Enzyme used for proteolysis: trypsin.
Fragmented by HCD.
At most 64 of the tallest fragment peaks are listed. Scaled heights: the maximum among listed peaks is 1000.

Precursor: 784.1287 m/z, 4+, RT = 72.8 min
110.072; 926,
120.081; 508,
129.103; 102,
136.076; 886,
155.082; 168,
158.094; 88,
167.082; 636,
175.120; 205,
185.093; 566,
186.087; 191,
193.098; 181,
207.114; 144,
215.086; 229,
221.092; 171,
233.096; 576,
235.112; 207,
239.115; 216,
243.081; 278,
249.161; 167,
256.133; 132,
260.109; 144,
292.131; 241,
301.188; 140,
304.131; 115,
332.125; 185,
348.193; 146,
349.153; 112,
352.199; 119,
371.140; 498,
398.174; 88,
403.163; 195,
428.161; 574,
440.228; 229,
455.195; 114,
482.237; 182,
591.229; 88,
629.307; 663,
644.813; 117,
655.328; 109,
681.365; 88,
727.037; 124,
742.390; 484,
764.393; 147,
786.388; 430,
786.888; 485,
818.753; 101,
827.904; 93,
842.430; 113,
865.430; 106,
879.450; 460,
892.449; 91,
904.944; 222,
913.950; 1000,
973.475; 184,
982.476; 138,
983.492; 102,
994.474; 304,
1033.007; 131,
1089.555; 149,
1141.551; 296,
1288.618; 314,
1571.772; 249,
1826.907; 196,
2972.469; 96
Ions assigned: 110.072 Imm-H | 120.081 Imm-F | 136.076 Imm-Y | 155.082 internal-PG | 158.094 y1-17 | 167.082 internal-PS-18 | 175.120 y1 | 185.093 internal-PS | 186.087 internal-QG | 193.098 internal-GY-28 | 221.092 internal-GY | 233.096 a2 | 239.115 internal-TH | 243.081 b2-18 | 256.133 internal-PGT | 260.109 internal-MQ | 292.131 internal-GYA | 348.193 internal-AYI | 349.153 internal-QGY | 352.199 internal-LTH | 371.140 b3-18 | 398.174 internal-YAY | 428.161 b4-18 | 440.228 y7^2 | 455.195 internal-GYAY | 482.237 y4 | 591.229 b5-18 | 629.307 y5 | 644.813 y10^2 | 655.328 y17^3 | 742.390 y6 | 764.393 y20^3 | 786.388 y13^2 | 786.888 y13^2 isotope | 818.753 y21^3 | 827.904 y14-18^2 | 842.430 y22^3 | 865.430 y15^2 | 879.450 y7 | 904.944 y16-18^2 | 913.950 y16^2 | 973.475 y17-18^2 | 982.476 y17^2 | 994.474 y8 | 1033.007 y18^2 | 1089.555 y19^2 | 1141.551 y9 | 1288.618 y10 | 1571.772 y13 | 1826.907 y16
Leading candidate: EMQGYAYILTHPGTPSVFFDHIFSGYR
Posterior probability: 99%
Not ruled out: none
Modifications: none
Elemental formula: C147H205N35O40S
Theoretical neutral mass: 3132.4804 Da
Mass error: +1.7 ppm
Bonds covered: 17 of 26
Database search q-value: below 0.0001
Observed mass: 3132.486 Da
Residues whose order the peaks leave open: E1-Y5, G13-T14, P15-V17, S24-Y26